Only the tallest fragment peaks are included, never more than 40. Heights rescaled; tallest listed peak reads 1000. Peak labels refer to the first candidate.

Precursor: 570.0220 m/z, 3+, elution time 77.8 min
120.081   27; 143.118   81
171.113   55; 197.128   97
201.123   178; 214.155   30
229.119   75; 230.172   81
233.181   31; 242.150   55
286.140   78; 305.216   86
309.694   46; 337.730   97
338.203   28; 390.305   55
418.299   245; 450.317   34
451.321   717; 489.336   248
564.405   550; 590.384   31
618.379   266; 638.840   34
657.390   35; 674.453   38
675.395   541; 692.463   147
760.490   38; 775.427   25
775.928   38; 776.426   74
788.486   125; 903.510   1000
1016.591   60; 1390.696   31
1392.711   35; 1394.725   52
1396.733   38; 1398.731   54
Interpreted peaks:
451.321,y1 +K(tmtpro)
564.405,y2 +L
692.463,y3 +Q
418.299,b1 +(tmtpro)-L
489.336,b2 +A
618.379,b3 +E
675.395,b4 +G
788.486,b5 +L
903.510,b6 +D
1016.591,b7 +I
674.453,y3-H2O
657.390,b4-H2O
390.305,a1
590.384,a3
760.490,a5
143.118,int. GL-CO
171.113,int. GL
201.123,int. LD-CO
214.155,int. IQ-CO
229.119,int. LD
242.150,int. IQ
286.140,int. GLD
305.216,whole tag
Ranking: {"(tmtpro)-LAEGLDIQLK(tmtpro)": 0.99}
PTMs: a TMTpro tag on the N-terminus and a TMTpro tag on K10
Chemical formula: C65[13C]14H136N14[15N]4O22
Theoretical neutral mass: 1707.0428 Da
Matched intensity: 85%
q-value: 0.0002
Protein: Lysine-specific histone demethylase 2 (KDM1B, Q8NB78)

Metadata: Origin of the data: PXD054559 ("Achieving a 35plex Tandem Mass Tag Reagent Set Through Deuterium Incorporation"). The analysed material came from Homo sapiens. Conditions of this sample: material: cells. Digested with trypsin. Frag. method: HCD.